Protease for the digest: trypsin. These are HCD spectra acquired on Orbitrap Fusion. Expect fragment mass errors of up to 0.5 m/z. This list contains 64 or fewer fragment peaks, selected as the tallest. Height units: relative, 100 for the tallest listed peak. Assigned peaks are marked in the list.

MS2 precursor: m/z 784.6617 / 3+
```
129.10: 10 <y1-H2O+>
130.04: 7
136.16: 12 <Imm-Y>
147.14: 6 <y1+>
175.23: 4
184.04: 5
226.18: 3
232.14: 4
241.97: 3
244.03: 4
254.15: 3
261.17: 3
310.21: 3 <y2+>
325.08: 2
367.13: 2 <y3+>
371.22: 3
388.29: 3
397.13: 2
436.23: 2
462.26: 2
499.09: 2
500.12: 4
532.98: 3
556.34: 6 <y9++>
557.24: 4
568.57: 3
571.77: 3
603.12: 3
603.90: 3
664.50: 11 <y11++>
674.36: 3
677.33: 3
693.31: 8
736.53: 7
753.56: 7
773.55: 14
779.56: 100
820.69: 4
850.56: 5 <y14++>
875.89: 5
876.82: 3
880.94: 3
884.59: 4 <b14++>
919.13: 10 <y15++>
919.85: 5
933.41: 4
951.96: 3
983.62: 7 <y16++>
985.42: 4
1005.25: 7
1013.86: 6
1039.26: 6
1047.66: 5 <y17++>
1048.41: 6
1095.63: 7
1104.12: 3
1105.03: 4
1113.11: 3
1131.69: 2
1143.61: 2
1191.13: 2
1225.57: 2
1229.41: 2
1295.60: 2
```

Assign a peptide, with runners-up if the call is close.
- [Gln->pyro-Glu]-QM[Oxidation]QEHEQDSELREQMSGYK | fairly high, 90%